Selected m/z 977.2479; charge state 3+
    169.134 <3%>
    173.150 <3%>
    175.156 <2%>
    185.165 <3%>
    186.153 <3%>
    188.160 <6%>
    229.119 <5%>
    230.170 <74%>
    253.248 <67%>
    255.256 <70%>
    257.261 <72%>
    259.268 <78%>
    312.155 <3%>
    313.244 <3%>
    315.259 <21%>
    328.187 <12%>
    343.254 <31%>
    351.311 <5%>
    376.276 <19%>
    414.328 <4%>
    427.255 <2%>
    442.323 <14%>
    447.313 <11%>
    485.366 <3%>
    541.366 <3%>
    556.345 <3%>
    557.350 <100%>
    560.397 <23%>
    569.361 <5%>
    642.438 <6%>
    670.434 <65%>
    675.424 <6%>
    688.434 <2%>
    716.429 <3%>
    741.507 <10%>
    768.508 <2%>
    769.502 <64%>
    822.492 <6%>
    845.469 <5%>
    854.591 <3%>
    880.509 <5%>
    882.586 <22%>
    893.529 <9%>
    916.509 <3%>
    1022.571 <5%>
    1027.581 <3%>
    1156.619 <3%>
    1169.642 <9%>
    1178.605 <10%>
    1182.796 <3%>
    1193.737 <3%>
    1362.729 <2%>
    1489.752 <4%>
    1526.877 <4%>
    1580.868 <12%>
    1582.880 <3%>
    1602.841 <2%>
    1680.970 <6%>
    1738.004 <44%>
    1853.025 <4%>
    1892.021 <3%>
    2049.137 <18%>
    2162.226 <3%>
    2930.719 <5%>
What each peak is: 376.276: y1 +K[TMT6plex], 447.313: y2 +A, 560.397: y3 +L, 675.424: y4 +D, 822.492: y5 +F, 893.529: y6 +A, 1022.571: y7 +E, 1169.642: y8 +F, 1680.970: y11 +PGK[TMT6plex], 1738.004: y12 +G, 343.254: b1 +[TMT6plex]-L, 442.323: b2 +V, 557.350: b3 +D, 670.434: b4 +L, 769.502: b5 +V, 882.586: b6 +I, 315.259: a1, 414.328: a2, 642.438: a4, 741.507: a5, 854.591: a6, 229.119: DL internal, 328.187: VDL internal, 427.255: VDLV internal, 569.361: GPGK[TMT6plex] internal, 230.170: cleaved tag
Possible peptides: {"[TMT6plex]-LVDLVIPVNGPGK[TMT6plex]FEAFDLAK[TMT6plex]": "99%"}
Theoretical neutral mass: 2928.7297 Da | Error: -2.7 ppm | Matched intensity: 57% | Bonds covered: 16 of 20 | Order not shown by the fragments: P7-N9, P11-K13

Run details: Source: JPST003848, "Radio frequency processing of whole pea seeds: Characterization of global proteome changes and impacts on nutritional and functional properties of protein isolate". The sample was prepared from Lathyrus oleraceus subsp. oleraceus. Sample conditions: material: seed protein isolate. The digestion used trypsin. Instrument used: Q Exactive.